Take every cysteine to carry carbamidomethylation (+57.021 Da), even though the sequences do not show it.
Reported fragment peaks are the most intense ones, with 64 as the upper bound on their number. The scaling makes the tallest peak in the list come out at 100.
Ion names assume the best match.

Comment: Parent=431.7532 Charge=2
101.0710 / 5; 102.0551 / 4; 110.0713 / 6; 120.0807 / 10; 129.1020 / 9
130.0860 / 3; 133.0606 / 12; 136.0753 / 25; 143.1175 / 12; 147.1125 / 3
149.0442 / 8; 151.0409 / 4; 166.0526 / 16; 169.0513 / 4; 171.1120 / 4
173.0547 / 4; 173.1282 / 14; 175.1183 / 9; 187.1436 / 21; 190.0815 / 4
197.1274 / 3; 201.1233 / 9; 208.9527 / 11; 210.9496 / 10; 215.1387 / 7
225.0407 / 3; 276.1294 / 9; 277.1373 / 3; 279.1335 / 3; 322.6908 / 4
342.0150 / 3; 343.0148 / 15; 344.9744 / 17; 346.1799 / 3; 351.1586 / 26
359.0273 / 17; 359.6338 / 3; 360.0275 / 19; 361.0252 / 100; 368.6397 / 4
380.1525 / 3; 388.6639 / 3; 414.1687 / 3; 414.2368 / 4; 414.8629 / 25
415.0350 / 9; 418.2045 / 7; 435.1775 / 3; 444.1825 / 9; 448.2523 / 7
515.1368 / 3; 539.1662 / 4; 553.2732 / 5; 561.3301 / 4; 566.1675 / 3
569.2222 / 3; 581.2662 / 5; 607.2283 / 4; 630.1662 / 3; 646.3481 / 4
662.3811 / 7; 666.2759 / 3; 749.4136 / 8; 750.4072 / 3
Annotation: 173.1282 [a2], 175.1183 [y1], 201.1233 [b2], 322.6908 [y6-H2O(2+)], 448.2523 [y4], 561.3301 [y5], 662.3811 [y6]
Peptide call: TVTLVSSR
Confidence: 0.30
Other possibilities: LSTIVSSR (prob. 0.15); LSTLVSSR (prob. 0.15)
Precursor neutral mass: 861.492 Da

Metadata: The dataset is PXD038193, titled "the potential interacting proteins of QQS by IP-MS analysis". Organism: Arabidopsis thaliana. The sample: material: anthers; time: flower stage 12-15; genotype: wild type; extract: anti-GFP immunoprecipitation. Proteolytic enzyme: trypsin. Instrument and fragmentation method: LTQ, HCD.